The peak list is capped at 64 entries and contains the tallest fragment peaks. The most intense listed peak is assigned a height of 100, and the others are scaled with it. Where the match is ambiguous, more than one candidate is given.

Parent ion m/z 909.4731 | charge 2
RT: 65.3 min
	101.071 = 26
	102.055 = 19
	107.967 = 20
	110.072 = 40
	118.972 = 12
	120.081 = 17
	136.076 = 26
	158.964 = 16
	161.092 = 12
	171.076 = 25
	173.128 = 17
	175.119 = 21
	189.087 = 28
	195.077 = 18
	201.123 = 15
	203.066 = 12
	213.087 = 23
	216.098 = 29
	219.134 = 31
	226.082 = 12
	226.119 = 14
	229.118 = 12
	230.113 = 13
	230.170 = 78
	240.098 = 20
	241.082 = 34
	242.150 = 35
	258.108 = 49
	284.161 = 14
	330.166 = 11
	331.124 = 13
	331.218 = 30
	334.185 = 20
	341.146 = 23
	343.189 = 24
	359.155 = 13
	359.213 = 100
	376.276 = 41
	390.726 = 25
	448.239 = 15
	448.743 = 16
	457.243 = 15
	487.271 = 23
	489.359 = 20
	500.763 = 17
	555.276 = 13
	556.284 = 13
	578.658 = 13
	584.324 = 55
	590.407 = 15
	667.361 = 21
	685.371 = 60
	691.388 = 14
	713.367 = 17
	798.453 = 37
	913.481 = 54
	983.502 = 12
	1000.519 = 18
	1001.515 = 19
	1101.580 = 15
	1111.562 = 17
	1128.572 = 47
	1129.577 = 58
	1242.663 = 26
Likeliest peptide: [TMT6plex]-EPQTLDSQIQETSI
How sure: strong
Modified residues: a TMT 6/10/11-plex tag on the N-terminus; Molecular formula: C74[13C]4H129N18[15N]O30; Calculated monoisotopic mass: 1816.9257 Da; Bond coverage: 8 of 13; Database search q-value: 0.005; Organism: Mus musculus; Measured neutral mass: 1816.932 Da
Matched peaks: 359.213 (b(1)+), 230.170 (cleaved tag), 685.371 (b(4)+), 1129.577 (b(8)+ isotope), 584.324 (b(3)+), 913.481 (b(6)+), 1128.572 (b(8)+), 798.453 (b(5)+), 219.134 (y(2)+), 331.218 (a(1)+), 101.071 (imm. Q), 341.146 (int(QET-H2O)), 667.361 (b(4)-H2O+), 102.055 (imm. E), 1001.515 (b(7)+ isotope), 1000.519 (b(7)+), 201.123 (y(2)-H2O+), 457.243 (int(SQIQ)), 555.276 (int(PQTLD)), 359.155 (int(QET)), 331.124 (int(DSQ)), 330.166 (int(TLD))

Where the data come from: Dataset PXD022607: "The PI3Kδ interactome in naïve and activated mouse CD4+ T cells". This one is from Mus musculus. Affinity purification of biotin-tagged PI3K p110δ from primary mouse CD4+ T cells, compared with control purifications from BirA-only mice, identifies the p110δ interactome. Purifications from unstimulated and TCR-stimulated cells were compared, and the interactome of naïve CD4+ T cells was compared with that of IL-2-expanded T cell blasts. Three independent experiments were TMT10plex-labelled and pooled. Sample details: material: CD4+ T cell blasts; extract: streptavidin affinity purification; mixed: p110δ-AviTag vs control pull-down, unstimulated vs TCR-stimulated. The digest was prepared with trypsin. Acquired on Q Exactive Plus with HCD.